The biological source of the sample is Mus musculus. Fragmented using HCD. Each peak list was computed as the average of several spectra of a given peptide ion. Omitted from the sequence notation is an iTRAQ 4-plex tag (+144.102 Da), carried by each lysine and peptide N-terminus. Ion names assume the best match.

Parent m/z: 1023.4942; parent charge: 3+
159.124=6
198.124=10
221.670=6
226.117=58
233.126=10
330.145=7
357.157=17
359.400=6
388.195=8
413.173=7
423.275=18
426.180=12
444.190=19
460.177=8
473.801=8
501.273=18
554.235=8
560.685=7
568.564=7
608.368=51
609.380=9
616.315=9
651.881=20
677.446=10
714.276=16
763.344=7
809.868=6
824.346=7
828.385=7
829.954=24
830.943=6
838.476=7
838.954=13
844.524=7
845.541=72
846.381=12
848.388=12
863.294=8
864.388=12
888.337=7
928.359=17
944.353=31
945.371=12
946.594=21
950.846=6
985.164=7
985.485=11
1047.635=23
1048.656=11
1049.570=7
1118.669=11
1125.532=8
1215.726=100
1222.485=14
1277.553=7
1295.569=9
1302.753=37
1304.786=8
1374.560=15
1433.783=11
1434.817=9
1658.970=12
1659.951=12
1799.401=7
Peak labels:
- 677.446: y3 +NKK
- 845.541: y5 +PA
- 423.275: y5^2
- 946.594: y6 +T
- 473.801: y6^2
- 1047.635: y7 +T
- 1118.669: y8 +A
- 1215.726: y9 +P
- 608.368: y9^2
- 1302.753: y10 +S
- 651.881: y10^2
- 1433.783: y11 +M
- 829.954: y13^2 +PQ
- 714.276: b5
- 1222.485: b9
- 388.195: b3-98
- 501.273: b4-98
- 616.315: b5-98
- 763.344: b6-98
- 864.388: b7-98
- 944.353: b7-18
- 198.124: internal PQ-28
- 226.117: internal PQ
- 357.157: internal PQM
- 444.190: internal PQMS
- 945.371: b7-18 isotope
Peptide call: S[Phospho]SSLDM[Oxidation]TPYSTPQMSPATTPANKK (confidence 35%); else SSS[Phospho]LDM[Oxidation]TPYSTPQMSPATTPANKK (confidence 35%); else SS[Phospho]SLDM[Oxidation]TPYSTPQMSPATTPANKK (confidence 30%)
Protein match: GTPase-activating protein and VPS9 domain-containing protein 1 (Gapvd1, Q6PAR5) | Residues: 452-475